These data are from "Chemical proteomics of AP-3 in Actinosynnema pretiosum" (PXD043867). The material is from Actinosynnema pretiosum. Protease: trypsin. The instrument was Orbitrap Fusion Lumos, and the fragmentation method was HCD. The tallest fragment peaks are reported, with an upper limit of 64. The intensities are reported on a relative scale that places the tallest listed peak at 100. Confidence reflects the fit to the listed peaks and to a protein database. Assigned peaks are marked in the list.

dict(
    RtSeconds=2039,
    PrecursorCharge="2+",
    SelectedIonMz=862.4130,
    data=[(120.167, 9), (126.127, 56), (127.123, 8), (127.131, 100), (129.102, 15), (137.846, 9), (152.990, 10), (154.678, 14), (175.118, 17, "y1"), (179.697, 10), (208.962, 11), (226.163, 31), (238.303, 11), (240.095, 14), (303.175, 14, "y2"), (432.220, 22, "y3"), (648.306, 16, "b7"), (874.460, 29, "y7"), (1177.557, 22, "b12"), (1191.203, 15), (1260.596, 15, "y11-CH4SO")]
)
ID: SAAGLM[Oxidation]TSDLLTDEQR (strong)
Modified residues: oxidation on M6 | Chemical formula: C69H118N20O29S | Monoisotopic mass: 1722.8094 Da | Mass error: +1.2 ppm | Share of listed intensity explained: 30% | Bonds covered: 6 of 15 | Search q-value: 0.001 | Species: Actinosynnema pretiosum | Measured neutral mass: 1722.811 Da